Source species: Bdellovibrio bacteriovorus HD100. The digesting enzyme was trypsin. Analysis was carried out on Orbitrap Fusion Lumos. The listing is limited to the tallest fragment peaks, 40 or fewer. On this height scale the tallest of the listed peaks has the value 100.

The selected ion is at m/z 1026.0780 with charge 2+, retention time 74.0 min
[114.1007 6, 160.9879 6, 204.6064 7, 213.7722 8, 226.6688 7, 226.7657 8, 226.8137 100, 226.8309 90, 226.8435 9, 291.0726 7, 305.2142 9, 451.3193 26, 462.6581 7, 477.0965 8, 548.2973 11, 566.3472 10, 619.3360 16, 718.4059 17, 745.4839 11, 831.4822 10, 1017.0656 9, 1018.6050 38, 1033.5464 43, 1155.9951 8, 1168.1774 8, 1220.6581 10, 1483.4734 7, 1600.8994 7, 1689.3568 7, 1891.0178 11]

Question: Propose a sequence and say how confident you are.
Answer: (+304.21)-GGEAVLSDPELLDK(+304.21), 99%

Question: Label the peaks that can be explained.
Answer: [(1033.5464, "b8"), (1018.6050, "y6"), (451.3193, "y1"), (718.4059, "b5"), (619.3360, "b4"), (548.2973, "b3"), (831.4822, "b6"), (1220.6581, "y8"), (566.3472, "y2"), (305.2142, "cleaved tag"), (1017.0656, "parent-H2O^2")]

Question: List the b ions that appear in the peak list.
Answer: b3, b4, b5, b6 and b8.